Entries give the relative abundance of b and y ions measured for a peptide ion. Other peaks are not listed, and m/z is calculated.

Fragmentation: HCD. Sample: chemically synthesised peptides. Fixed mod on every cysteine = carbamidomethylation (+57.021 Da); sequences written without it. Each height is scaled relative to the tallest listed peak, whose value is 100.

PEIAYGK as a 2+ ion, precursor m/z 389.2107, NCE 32
[367.198,100%] "y3";[204.134,99%] "y2";[227.103,88%] "b2";[551.319,63%] "y5";[680.361,63%] "y6";[438.235,62%] "y4";
[147.113,47%] "y1";[340.187,29%] "b3";[411.224,20%] "b4";[574.287,3%] "b5"

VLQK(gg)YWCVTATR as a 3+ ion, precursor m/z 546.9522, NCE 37
[448.251,100%] "y4";[707.350,86%] "y6";[547.320,83%] "y5";[893.430,55%] "y7";[1056.493,46%] "y8";[175.119,41%] "y1";
[347.204,25%] "y3";[213.160,18%] "b2";[354.179,18%] "y6++";[276.167,10%] "y2";[1298.631,6%] "y9";[341.218,5%] "b3";
[583.356,4%] "b4";[746.420,4%] "b5"

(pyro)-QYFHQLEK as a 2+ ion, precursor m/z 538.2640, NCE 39
[687.289,100%] "b5";[147.113,80%] "y1";[559.230,75%] "b4";[327.682,37%] "y5++";[276.155,29%] "y2";[654.357,27%] "y5";
[517.298,21%] "y4";[389.239,19%] "y3";[800.373,19%] "b6";[401.216,11%] "y6++";[275.103,6%] "b2";[929.415,5%] "b7";
[259.153,4%] "y4++";[422.171,1%] "b3"

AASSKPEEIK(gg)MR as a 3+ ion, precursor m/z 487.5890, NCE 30
[659.843,100%] "y10++";[1016.519,89%] "y7";[695.361,40%] "y11++";[143.081,26%] "b2";[508.763,21%] "y7++";[548.297,21%] "y3";
[572.811,21%] "y8++";[616.327,12%] "y9++";[306.159,10%] "y2";[661.381,10%] "y4";[790.424,7%] "y5";[919.467,6%] "y6";
[175.119,5%] "y1";[800.378,5%] "b8";[331.194,3%] "y4++";[230.114,2%] "b3";[274.652,1%] "y3++";[445.241,1%] "b5";
[671.336,1%] "b7";[913.463,1%] "b9"

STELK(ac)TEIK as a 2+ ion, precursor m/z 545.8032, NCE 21
[902.519,100%] "y7";[660.393,63%] "y5";[773.477,63%] "y6";[189.087,53%] "b2";[451.763,49%] "y7++";[490.287,48%] "y4";
[318.130,30%] "b3";[147.113,29%] "y1";[260.197,26%] "y2";[502.287,21%] "y8++";[601.319,21%] "b5";[389.239,19%] "y3";
[431.214,18%] "b4";[944.494,15%] "b8";[831.409,11%] "b7";[702.367,6%] "b6";[387.242,3%] "y6++";[330.700,1%] "y5++"

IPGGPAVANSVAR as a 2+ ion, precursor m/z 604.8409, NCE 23
[548.299,100%] "y12++";[998.538,11%] "y11";[617.337,10%] "y6";[884.495,7%] "y9";[325.187,5%] "b4";[211.144,4%] "b2";
[592.345,4%] "b7";[442.751,3%] "y9++";[716.405,3%] "y7";[471.262,2%] "y10++";[499.773,2%] "y11++";[546.299,2%] "y5";
[941.516,2%] "y10";[1095.591,2%] "y12";[268.166,1%] "b3";[493.277,1%] "b6"

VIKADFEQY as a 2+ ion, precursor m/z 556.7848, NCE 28
[182.081,100%] "y1";[900.410,61%] "y7";[803.430,54%] "b7";[213.160,46%] "b2";[931.488,36%] "b8";[310.140,30%] "y2";
[402.219,29%] "b7++";[674.387,23%] "b6";[527.319,18%] "b5";[466.248,13%] "b8++";[1013.494,10%] "y8";[412.292,8%] "b4";
[341.255,3%] "b3";[337.697,2%] "b6++";[439.182,2%] "y3";[586.251,2%] "y4";[772.315,2%] "y6"

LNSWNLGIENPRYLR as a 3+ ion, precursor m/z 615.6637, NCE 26
[809.428,100%] "y13++";[672.873,56%] "y11++";[559.309,52%] "y9++";[615.851,39%] "y10++";[765.912,28%] "y12++";[866.450,24%] "y14++";
[228.134,19%] "b2";[315.166,8%] "b3";[409.735,4%] "y6++";[474.257,4%] "y7++";[530.799,4%] "y8++"

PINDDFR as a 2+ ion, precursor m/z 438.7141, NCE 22
[666.284,100%] "y5";[322.187,49%] "y2";[779.368,30%] "y6";[555.241,28%] "b5";[211.144,26%] "b2";[552.241,7%] "y4";
[325.187,5%] "b3";[437.214,5%] "y3";[440.214,3%] "b4";[175.119,2%] "y1";[390.188,2%] "y6++"

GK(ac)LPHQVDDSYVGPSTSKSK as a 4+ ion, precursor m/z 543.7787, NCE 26
[791.426,100%] "y8";[648.994,97%] "y18+++";[396.217,91%] "y8++";[611.299,87%] "y17+++";[228.134,78%] "b2";[367.706,67%] "y7++";
[734.404,51%] "y7";[560.275,38%] "b10++";[578.948,37%] "y16+++";[641.807,29%] "b11++";[628.312,27%] "y12++";[637.352,25%] "y6";
[341.218,21%] "b3";[445.751,20%] "y9++";[1119.543,19%] "b10";[890.494,15%] "y9";[550.320,12%] "y5";[685.825,12%] "y13++";
[799.389,10%] "y15++";[352.198,9%] "b6++";[1282.606,7%] "b11";[449.272,6%] "y4";[570.798,6%] "y11++";[575.330,6%] "b5";
[459.246,5%] "b8++";[516.759,5%] "b9++";[719.852,5%] "b13++";[867.918,5%] "y16++";[288.169,4%] "b5++";[527.282,4%] "y10++";
[691.341,4%] "b12++";[234.145,2%] "y2";[401.732,2%] "b7++";[480.237,2%] "b13+++";[802.457,2%] "b7";[147.113,1%] "y1";
[275.663,1%] "y5++"